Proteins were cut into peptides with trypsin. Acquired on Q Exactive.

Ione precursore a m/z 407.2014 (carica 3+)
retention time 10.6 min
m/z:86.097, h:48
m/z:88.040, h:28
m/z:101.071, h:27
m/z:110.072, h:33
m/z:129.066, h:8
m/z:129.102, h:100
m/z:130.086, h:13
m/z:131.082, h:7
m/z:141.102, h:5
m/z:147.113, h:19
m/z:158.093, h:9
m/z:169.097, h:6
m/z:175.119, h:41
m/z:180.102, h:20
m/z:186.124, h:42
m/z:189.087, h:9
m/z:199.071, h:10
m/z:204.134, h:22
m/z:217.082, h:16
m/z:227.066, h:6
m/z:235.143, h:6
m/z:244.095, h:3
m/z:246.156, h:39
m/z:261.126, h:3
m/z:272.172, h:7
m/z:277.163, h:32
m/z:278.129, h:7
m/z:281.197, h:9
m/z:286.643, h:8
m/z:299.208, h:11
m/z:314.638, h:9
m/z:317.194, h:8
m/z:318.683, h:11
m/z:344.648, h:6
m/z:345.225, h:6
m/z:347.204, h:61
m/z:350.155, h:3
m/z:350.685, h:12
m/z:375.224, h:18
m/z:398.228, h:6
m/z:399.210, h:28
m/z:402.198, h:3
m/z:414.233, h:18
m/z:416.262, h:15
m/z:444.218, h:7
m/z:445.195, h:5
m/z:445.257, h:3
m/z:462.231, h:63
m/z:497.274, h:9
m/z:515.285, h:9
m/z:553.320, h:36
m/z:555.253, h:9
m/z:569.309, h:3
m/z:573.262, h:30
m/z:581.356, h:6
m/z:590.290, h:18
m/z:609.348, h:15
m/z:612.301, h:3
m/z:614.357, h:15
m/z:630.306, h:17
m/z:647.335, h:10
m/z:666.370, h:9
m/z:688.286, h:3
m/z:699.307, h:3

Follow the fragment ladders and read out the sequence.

The neutral mass of the precursor (m/z 407.2014, 3+) is 1218.582 Da.

y ladder, read from the C-terminal end, beginning with water plus a proton (19.018):
y1 175.119: +156.101 = R
y2 246.156: +71.037 = A
y3 347.204: +101.048 = T
y4 462.231: +115.027 = D
y5 590.290: +128.059 = Q
The whole peptide (MH+) lies 629.30 above the last y ion, matching a gap (residues unknown)

Stepping through the b ions from the N-terminus, beginning from a proton (1.007):
b2 186.124: +185.117 = possibly G + K (order not shown)
b3 299.208: +113.084 = L/I
b4 414.233: +115.025 = D
b5 515.285: +101.052 = T
b6 630.306: +115.021 = D

That gives [gap 185.117]LDTDQDTAR; these steps do not settle the rest. Leu and Ile weigh the same, so both are written L.

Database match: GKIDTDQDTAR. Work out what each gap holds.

Gap 185.117 -> GK (185.116)
Total: 1218.584 Da calculated, 1218.582 Da from the precursor.

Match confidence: confident
What each peak is:
| m/z | ion |
|---|---|
| 175.119 | y1 |
| 246.156 | y2 |
| 347.204 | y3 |
| 462.231 | y4 |
| 590.290 | y5 |
| 186.124 | b2 |
| 299.208 | b3 |
| 414.233 | b4 |
| 515.285 | b5 |
| 630.306 | b6 |
| 158.093 | y1-17 |
| 444.218 | y4-18 |
| 573.262 | y5-17 |
| 286.643 | y5-18^2 |
| 688.286 | y6-17 |
| 344.648 | y6-17^2 |
| 169.097 | b2-17 |
| 281.197 | b3-18 |
| 141.102 | b3-18^2 |
| 497.274 | b5-18 |
| 612.301 | b6-18 |
| 189.087 | internal DT-28 |
| 199.071 | internal DT-18 |
| 217.082 | internal DT |
| 244.095 | internal DQ |
| 445.195 | internal IDTD |
| 86.097 | imm L/I |
| 88.040 | imm D |
| 101.071 | imm Q |